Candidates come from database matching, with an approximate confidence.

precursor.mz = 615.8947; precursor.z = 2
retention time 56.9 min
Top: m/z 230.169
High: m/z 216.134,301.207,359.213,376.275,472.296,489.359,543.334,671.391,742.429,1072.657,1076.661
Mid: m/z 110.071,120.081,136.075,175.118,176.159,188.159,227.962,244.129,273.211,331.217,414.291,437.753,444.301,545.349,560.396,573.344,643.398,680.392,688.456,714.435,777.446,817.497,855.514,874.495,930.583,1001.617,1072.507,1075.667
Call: [TMT6plex]-ALEQALK[TMT6plex] (near certain)
PTMs: a TMT 6/10/11-plex tag on the N-terminus and a TMT 6/10/11-plex tag on K7
Calculated monoisotopic mass: 1229.7749 Da
Precursor error: -0.1 ppm
Matched intensity: 55%
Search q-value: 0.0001
Taxon: Drosophila melanogaster
Neutral mass: 1229.775 Da
Residues whose order the peaks leave open: none
Labelled peaks: 230.169 intact tag | 273.211 a1 | 301.207 b1 | 376.275 y1 | 414.291 b2 | 489.359 y2 | 543.334 b3 | 560.396 y3 | 643.398 a4 | 671.391 b4 | 688.456 y4 | 714.435 a5 | 742.429 b5 | 817.497 y5 | 855.514 b6 | 930.583 y6

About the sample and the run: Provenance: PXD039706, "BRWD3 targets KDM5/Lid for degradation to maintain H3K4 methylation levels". The sample was prepared from Drosophila melanogaster. Sample details: material: embryos; time: 18-24 h after egg laying; extract: anti-HA immunoprecipitation; mixed conditions: BRWD3-HA IP and Oregon-R control IP, 3 replicates each. Peptides were generated by digestion with trypsin. Instrument used: Orbitrap Fusion. Fragmentation used: HCD.